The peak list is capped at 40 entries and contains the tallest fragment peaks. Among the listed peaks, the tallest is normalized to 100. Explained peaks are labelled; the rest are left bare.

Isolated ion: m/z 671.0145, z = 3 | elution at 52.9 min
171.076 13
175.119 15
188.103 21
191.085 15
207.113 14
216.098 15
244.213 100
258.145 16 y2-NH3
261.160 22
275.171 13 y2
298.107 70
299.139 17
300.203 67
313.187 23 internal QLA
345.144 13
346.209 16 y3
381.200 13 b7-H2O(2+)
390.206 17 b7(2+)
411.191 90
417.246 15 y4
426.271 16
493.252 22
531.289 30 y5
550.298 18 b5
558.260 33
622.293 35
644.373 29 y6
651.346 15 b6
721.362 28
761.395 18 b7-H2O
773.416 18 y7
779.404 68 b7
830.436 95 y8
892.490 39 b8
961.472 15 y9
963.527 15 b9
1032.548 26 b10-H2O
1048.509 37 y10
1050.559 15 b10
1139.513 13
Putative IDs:
1. IVEHATQLASMGELNAAQK (99%)
Chemical formula: C85H143N25O29S | Calculated monoisotopic mass: 2010.0204 Da | Matched intensity: 47% | Bond coverage: 13 of 18 | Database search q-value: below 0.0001 | Protein match: WD domain containing protein (EHI_103410, A0A8U0WQ03) | Residues: 661-679 | Species: Entamoeba histolytica

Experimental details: The sample was obtained from Entamoeba histolytica HM-1:IMSS. DSP crosslinking, anti-HA agarose immunoprecipitation, HA-peptide elution; SP3 cleanup, reduction/alkylation, on-bead trypsin digestion; nanoLC C18 reverse-phase, Orbitrap Fusion Lumos DDA with HCD; Mascot/Scaffold search. Sample details: strain: HM-1:IMSS; material: trophozoites; genotype: empty vector (pEhEx-HA mock); treatment: DSP crosslinking; medium: BIS medium; extract: anti-HA co-immunoprecipitation eluate. The proteins underwent trypsin digestion. Measurements were performed with Orbitrap Fusion Lumos as the instrument.